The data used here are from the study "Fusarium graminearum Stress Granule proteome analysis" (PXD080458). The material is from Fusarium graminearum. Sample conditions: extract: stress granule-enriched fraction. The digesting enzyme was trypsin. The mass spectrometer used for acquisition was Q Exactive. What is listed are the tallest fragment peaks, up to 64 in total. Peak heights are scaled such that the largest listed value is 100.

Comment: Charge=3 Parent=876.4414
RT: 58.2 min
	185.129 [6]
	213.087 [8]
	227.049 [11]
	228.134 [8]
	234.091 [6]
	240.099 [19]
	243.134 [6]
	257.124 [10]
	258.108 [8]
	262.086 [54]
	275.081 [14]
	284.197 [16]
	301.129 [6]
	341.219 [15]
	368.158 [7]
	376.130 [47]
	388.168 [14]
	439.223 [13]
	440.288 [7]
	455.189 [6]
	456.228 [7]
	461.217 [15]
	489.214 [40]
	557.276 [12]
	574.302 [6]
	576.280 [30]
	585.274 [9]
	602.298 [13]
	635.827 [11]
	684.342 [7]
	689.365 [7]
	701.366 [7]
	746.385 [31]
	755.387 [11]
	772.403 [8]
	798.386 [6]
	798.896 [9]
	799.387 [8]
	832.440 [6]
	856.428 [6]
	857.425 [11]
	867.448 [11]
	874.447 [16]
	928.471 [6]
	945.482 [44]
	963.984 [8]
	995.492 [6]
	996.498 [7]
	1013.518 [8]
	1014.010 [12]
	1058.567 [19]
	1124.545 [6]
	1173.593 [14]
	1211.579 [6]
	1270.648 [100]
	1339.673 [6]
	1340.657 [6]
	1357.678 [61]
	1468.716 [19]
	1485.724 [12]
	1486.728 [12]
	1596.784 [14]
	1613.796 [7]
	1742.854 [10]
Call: TC(+57.02)NLLVAIEQQSPDIAQGLHYEK (near certain)
Mods: carbamidomethylation on C2
Elemental formula: C114H183N31O38S
Calculated mass: 2626.3061 Da
Share of listed intensity explained: 86%
Backbone bonds with an ion: 19 of 22
Source protein: S-adenosylmethionine synthase (FUG_LOCUS431796, A0A4U9FA55)
Residues: 109-131
Species: Gibberella zeae
Order not shown by the fragments: T1-C2, Y21-K23
Fragment annotation:
internal AI 185.13
internal PD 213.09
internal NL 228.13
a2 234.09
internal EQ-H2O 240.10
internal IE 243.13
internal QQ 257.12
internal EQ 258.11
b2 262.09
internal C(+57.02)N 275.08
internal LVA 284.20
internal HY 301.13
internal NLL 341.22
b3 376.13
internal C(+57.02)NL 388.17
y3 439.22
internal NLLV 440.29
a4 461.22
b4 489.21
a5 574.30
y4 576.28
b5-NH3 585.27
b5 602.30
y11²⁺ 635.83
b6-NH3 684.34
y5 689.37
b6 701.37
y6 746.39
b7 772.40
y14-NH3²⁺ 798.90
y7-H2O 856.43
y7-NH3 857.43
y7 874.45
y16²⁺ 928.47
y8 945.48
y17²⁺ 963.98
y18²⁺ 1013.52
y9 1058.57
y10 1173.59
b11 1270.65
b12-H2O 1339.67
b12-NH3 1340.66
b12 1357.68
y13-NH3 1468.72
y13 1485.72
y13 iso1 1486.73
y14 1613.80
y15 1742.85